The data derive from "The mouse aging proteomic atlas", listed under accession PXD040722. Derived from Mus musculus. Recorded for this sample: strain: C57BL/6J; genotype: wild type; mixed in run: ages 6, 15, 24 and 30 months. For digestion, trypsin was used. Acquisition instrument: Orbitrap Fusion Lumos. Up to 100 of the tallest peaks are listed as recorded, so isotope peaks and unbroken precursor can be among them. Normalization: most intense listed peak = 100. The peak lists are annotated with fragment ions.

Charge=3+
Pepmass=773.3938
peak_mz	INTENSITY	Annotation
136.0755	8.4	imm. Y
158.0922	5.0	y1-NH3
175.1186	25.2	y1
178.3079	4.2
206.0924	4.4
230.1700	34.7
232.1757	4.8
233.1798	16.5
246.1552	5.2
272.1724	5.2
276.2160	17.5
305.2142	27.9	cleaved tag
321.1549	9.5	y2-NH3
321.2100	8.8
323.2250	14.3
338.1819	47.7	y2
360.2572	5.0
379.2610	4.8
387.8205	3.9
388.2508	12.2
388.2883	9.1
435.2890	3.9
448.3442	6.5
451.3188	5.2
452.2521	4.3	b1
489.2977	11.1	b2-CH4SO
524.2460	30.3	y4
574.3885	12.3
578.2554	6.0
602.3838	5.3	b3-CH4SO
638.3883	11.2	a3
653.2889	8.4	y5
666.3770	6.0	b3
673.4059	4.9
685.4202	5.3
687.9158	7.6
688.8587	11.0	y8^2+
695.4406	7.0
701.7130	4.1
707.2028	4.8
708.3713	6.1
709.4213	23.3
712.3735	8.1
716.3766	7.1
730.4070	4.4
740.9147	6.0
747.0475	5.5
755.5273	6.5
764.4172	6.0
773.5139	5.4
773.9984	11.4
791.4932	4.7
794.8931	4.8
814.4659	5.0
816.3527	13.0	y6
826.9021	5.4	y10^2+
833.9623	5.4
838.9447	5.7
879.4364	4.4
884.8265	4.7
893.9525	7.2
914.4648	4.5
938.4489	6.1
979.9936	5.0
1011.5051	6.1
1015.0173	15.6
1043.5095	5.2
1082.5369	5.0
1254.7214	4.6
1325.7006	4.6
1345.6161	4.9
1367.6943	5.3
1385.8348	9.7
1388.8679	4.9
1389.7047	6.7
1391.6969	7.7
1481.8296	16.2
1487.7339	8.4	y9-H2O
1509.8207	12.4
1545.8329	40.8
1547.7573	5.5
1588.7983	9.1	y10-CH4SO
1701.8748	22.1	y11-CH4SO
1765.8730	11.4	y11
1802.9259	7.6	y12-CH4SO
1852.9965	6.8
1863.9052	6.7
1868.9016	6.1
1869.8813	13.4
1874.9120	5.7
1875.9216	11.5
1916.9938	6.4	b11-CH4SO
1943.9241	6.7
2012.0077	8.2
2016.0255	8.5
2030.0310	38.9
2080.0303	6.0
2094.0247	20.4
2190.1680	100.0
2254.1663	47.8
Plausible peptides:
* (+304.21)-M(+15.99)TIM(+15.99)EQK(+304.21)YEGEYR [99%]
Modified residues: a TMTpro tag on the N-terminus, oxidation on M1, oxidation on M4 and a TMTpro tag on K7 | Molecular formula: C88[13C]14H162N20[15N]4O32S2 | Calculated mass: 2317.1580 Da | Explained intensity: 27% | Measured neutral mass: 2317.160 Da